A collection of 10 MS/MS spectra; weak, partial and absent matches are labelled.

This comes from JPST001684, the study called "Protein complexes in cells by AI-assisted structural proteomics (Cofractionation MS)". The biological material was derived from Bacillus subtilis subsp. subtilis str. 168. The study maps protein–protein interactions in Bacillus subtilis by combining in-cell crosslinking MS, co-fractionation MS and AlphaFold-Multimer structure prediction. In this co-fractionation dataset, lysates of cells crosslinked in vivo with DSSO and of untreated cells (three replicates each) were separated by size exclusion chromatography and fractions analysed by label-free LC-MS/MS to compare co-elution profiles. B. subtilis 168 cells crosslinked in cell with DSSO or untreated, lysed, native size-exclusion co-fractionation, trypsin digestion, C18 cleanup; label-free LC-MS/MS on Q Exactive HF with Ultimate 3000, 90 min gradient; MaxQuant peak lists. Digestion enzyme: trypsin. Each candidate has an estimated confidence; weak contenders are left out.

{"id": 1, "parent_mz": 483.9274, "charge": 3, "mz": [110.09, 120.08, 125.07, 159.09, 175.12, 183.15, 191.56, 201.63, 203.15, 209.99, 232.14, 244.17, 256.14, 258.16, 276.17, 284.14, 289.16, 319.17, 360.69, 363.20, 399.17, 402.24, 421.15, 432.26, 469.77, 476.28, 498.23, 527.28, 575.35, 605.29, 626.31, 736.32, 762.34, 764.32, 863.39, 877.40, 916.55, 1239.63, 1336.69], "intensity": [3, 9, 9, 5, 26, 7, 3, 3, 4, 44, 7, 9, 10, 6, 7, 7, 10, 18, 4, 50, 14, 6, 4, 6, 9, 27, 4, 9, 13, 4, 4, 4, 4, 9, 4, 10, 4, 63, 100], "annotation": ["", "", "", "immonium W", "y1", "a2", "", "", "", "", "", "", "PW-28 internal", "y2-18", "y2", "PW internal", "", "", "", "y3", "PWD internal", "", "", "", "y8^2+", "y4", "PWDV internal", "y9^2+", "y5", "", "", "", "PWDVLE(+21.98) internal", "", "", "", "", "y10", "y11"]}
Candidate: IPWDVLEVISTR plus a sodium ion in place of a proton (+21.982 Da), site not determined
Chance of being right: 90%

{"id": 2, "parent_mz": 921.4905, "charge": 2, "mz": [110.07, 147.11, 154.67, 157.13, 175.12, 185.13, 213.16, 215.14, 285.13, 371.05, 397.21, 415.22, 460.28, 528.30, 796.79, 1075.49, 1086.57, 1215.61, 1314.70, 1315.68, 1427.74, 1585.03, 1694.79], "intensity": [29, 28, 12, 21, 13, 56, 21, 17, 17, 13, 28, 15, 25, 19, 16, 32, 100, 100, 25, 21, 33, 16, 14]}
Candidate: no confident match

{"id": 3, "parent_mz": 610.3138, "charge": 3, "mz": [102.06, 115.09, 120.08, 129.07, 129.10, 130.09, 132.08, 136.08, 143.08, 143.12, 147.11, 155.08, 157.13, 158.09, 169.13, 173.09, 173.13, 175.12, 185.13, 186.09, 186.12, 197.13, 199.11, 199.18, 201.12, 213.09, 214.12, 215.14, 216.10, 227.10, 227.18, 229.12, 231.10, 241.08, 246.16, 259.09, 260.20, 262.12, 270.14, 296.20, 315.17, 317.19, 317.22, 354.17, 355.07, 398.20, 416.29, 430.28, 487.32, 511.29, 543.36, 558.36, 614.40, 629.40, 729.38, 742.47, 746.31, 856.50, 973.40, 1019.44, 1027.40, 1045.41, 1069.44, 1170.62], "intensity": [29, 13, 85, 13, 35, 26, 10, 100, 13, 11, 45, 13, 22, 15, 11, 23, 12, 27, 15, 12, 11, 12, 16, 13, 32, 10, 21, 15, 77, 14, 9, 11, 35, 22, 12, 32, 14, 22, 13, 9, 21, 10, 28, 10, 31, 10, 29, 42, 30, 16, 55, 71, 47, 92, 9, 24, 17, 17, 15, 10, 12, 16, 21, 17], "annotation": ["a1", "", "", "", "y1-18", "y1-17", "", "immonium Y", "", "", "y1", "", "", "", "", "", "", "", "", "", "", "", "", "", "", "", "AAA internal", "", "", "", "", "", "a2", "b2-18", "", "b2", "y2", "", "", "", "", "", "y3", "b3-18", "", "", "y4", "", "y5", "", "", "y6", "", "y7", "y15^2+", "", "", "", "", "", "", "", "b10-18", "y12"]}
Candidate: EEISTVYAGDIAAAVGLK plus a sodium ion in place of a proton (+21.982 Da), site not determined
Chance of being right: 90%

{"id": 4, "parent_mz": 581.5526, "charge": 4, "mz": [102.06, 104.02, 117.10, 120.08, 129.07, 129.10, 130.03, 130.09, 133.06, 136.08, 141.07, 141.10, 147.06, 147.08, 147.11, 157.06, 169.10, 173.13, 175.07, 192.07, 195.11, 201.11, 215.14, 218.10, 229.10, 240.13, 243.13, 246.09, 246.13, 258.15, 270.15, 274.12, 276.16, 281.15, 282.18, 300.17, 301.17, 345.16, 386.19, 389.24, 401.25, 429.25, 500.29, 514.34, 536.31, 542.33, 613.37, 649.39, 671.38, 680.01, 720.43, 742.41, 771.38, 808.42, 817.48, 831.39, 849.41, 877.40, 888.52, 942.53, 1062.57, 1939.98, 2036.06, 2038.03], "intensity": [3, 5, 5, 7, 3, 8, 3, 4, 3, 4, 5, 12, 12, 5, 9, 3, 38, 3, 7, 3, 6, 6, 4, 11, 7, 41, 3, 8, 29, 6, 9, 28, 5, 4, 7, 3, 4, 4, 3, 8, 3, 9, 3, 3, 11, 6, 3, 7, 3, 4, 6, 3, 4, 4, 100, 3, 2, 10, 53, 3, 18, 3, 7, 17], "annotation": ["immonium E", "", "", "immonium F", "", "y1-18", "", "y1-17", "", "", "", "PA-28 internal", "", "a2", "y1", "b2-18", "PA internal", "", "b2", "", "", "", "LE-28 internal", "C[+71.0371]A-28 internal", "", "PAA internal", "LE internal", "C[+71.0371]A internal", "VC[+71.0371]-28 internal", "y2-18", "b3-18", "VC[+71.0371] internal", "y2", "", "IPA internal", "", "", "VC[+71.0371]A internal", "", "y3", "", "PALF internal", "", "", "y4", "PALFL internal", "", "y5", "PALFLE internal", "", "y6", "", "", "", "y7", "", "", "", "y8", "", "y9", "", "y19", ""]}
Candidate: SSIPAADKAEAVVC(+71.04)APALFLEK, carrying a sodium ion in place of a proton (+21.982 Da) at an undetermined site
Chance of being right: 40%
Alternatives: something unlisted - 60%

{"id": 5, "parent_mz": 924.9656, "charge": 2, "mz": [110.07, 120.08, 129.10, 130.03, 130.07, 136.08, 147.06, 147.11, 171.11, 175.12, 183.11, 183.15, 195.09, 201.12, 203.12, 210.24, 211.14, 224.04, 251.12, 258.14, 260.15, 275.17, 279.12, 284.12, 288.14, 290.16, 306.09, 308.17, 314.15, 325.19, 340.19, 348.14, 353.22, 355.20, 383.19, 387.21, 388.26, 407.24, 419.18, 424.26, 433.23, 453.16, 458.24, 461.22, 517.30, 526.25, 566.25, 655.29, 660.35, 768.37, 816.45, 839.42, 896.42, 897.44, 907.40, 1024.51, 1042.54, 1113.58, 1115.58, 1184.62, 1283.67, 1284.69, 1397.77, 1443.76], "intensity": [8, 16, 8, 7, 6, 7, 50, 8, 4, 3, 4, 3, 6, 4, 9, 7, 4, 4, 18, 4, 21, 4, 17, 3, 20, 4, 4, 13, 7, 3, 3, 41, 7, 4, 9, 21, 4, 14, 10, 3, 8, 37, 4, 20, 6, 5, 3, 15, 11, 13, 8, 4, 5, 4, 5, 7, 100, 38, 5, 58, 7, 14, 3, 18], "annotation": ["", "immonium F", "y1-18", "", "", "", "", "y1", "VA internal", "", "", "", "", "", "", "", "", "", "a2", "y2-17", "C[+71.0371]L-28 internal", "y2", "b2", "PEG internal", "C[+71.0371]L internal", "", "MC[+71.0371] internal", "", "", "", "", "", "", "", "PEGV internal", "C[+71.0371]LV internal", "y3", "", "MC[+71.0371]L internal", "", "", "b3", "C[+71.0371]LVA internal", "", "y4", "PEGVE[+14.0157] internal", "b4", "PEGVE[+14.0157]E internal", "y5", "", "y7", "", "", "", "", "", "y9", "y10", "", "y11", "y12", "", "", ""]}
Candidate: FMC[+71.0371]LVAAPEGVE[+14.0157]ELQK
Chance of being right: 40%
Alternatives: something unlisted - 60%

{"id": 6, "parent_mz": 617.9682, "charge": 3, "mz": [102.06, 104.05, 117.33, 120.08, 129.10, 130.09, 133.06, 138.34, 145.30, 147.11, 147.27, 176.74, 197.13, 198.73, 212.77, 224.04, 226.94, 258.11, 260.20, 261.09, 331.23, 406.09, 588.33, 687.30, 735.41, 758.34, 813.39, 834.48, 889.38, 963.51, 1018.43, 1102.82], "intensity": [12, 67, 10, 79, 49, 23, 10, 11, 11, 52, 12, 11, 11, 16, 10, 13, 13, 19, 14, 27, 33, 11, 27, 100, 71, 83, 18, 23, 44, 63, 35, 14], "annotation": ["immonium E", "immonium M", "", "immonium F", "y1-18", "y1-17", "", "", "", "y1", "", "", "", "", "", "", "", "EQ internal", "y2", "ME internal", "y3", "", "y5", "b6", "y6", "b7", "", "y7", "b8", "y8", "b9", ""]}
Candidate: E(+14.02)RTGNDAMEVFEQALK
Chance of being right: 40%
Alternatives: ER(+14.02)TGNDAMEVFEQALK - 25%; ERTGND(+14.02)AMEVFEQALK - 20%; something unlisted - 15%

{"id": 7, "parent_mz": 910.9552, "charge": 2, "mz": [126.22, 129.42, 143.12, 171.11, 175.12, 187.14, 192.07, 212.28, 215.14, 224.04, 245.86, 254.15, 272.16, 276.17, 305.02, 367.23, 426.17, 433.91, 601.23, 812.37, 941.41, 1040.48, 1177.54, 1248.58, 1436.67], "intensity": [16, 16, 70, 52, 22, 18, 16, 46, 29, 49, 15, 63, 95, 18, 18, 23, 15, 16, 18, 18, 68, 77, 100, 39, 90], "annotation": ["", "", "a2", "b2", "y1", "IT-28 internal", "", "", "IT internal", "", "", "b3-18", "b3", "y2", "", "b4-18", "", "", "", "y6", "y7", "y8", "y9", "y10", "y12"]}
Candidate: GITISTAHVEYE(+14.02)TETR
Chance of being right: 40%
Alternatives: GITISTAHVEYETE(+14.02)TR - 40%; something unlisted - 20%

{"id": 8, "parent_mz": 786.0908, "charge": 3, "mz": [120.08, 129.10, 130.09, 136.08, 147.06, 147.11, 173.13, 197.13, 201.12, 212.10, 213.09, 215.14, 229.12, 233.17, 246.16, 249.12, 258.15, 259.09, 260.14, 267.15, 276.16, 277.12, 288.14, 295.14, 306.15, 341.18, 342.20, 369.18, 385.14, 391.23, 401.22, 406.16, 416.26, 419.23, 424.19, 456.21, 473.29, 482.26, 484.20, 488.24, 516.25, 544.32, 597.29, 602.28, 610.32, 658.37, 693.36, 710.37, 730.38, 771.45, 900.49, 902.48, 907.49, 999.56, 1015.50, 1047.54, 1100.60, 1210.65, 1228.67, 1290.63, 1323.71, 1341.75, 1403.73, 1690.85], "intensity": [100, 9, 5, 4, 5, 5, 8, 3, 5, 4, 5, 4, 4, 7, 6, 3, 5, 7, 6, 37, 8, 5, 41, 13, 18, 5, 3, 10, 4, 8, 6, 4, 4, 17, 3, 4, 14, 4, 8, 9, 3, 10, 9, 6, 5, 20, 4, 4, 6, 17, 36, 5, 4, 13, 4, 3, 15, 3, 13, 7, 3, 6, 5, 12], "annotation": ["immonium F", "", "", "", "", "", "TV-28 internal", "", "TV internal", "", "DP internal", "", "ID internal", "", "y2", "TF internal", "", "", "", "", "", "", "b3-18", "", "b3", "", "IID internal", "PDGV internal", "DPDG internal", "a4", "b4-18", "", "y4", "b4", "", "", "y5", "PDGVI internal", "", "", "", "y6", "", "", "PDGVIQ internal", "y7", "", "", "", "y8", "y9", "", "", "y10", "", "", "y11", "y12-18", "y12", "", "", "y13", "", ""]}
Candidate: GTFIIDPDGVIQTVEINAGGIGR(+14.02)
Chance of being right: 85%
Alternatives: something unlisted - 15%
Modifications: methylation on R23
Elemental formula: C104H170N28O34
Error: +3.0 ppm
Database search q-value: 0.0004

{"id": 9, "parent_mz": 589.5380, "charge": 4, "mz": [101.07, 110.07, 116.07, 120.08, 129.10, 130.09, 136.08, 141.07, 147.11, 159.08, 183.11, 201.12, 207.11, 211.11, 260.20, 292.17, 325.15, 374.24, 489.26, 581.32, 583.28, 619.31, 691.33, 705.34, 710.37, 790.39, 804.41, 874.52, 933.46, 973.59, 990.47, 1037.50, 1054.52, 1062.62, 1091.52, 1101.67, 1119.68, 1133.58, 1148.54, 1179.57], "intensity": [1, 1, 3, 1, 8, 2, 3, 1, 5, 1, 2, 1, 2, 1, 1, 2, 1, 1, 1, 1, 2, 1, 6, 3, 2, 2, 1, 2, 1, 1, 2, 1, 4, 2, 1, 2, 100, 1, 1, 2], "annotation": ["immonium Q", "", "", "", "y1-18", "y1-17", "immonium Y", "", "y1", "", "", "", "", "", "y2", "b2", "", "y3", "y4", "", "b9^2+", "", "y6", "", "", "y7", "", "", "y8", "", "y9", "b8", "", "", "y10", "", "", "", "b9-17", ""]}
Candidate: KYKPNMTC[+71.0371]QVTGE[+14.0157]VSDDNLK
Chance of being right: 25%
Alternatives: KYKPNMTC[+71.0371]QVTGEVSD[+14.0157]DNLK - 10%; something unlisted - 65%

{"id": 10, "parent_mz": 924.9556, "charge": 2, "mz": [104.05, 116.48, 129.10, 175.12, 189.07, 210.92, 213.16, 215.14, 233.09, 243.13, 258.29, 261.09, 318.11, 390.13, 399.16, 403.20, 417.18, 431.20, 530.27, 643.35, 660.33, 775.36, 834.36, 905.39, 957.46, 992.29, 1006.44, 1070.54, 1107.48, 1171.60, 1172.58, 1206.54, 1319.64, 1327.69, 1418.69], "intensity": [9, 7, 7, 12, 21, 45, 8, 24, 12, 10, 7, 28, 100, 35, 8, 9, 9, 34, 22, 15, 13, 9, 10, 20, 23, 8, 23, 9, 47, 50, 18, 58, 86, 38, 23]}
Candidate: none found